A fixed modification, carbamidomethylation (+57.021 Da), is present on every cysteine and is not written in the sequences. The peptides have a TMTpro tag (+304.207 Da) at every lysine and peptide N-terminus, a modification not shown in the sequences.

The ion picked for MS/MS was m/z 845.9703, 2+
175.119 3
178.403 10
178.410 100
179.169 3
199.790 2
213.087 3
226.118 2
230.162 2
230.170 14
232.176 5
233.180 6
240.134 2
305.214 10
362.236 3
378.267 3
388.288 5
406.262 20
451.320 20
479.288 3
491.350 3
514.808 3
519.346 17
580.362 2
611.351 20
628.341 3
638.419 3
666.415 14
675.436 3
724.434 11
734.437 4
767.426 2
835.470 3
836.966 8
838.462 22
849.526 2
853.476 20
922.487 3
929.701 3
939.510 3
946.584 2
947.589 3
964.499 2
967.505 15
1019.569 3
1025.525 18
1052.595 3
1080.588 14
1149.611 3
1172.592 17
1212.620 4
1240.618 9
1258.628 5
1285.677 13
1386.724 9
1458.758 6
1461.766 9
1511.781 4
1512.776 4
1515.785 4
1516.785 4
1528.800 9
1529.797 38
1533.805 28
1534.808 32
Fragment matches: 451.320 [y1]; 611.351 [y2]; 724.434 [y3]; 853.476 [y4]; 1025.525 [y6]; 1172.592 [y7]; 1285.677 [y8]; 406.262 [b1]; 519.346 [b2]; 666.415 [b3]; 838.462 [b5]; 967.505 [b6]; 1080.588 [b7]; 1240.618 [b8]; 835.470 [y4-H2O]; 378.267 [a1]; 491.350 [a2]; 638.419 [a3]; 939.510 [a6]; 1052.595 [a7]; 1212.620 [a8]; 836.966 [parent-H2O^2+]; 305.214 [intact tag]
Peptide call: TLFGDELCK (confidence 99%)
Mods: only the fixed ones
Precursor error: +0.2 ppm
Intensity explained: 43%
Backbone bonds with an ion: 7 of 8
Taxon: Bos taurus
Precursor neutral mass: 1689.926 Da
Stretches of unproven order: G4-D5

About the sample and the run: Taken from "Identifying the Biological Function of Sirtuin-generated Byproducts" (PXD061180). The sample was obtained from Homo sapiens. Sample conditions: strain: HCT116; material: cell lysate; extract: soluble fraction after 48-58 °C heat gradient; multiplexed treatments: water control, O-acetyl-ADP-ribose, ADP-ribose, nicotinamide, NAD, AMP (1 mM each). Peptides were produced with trypsin as the protease. Spectra from Orbitrap Fusion Lumos, fragmentation method HCD.